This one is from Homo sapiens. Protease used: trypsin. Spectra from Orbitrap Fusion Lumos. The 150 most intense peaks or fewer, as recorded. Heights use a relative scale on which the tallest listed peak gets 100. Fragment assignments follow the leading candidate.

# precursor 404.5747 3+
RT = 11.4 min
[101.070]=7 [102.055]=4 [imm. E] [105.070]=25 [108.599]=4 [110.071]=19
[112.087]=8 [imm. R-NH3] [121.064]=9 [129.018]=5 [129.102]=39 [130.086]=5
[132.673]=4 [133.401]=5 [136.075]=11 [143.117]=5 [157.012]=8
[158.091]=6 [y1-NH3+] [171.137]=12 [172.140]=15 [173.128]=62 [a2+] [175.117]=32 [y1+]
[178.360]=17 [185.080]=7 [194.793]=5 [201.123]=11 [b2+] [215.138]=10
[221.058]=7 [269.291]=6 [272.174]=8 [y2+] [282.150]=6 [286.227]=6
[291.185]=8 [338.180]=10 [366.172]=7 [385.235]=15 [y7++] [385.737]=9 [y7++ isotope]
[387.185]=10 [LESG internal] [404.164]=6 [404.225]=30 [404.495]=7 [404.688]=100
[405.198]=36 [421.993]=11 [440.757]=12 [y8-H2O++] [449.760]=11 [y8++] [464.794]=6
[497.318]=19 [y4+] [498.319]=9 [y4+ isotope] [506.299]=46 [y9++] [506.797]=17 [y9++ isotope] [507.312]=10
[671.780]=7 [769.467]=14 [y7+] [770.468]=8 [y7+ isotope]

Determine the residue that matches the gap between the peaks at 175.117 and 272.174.
For a gap of 97.057, the match is proline (P), with residue mass 97.053.

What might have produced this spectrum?
* TVLESGKPKPR, probability 99%

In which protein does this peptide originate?
Spermatogenesis-associated protein 31E1 (SPATA31E1, Q6ZUB1), residues 975 to 985.